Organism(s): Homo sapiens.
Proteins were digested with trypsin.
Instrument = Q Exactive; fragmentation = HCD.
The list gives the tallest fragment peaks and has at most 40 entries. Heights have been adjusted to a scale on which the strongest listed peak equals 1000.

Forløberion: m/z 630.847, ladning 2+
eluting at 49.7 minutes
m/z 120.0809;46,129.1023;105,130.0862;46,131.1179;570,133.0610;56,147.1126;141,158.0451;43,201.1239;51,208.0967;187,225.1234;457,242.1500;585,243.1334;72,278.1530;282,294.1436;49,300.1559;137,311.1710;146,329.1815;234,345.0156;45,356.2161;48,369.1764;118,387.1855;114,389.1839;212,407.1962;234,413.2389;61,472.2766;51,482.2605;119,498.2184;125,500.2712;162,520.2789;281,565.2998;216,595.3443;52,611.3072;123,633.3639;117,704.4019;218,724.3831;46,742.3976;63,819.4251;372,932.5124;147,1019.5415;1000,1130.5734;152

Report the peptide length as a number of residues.
Peptide length = 11 residues.

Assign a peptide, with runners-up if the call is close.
{"LQSLDALLEMK": 0.99}

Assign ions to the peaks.
129.10,y1-H2O
130.09,y1-NH3
147.11,y1
201.12,internal-SL
225.12,b2-NH3
242.15,b2
243.13,internal-LE
278.15,y2
300.16,internal-LDA
311.17,b3-H2O
329.18,b3
356.22,internal-LLE
387.19,internal-SLDA
389.18,y3-H2O
407.20,y3
413.24,internal-LDAL
520.28,y4
565.30,y10-H2O 2+
611.31,b6-NH3
633.36,y5
704.40,y6
724.38,b7-NH3
819.43,y7
932.51,y8
1019.54,y9
1130.57,y10-NH3

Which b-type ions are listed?
b2 and b3.

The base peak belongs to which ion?
mz=1019.5415; ion=y9; description=the last 9 residues (SLDALLEMK), charge 1+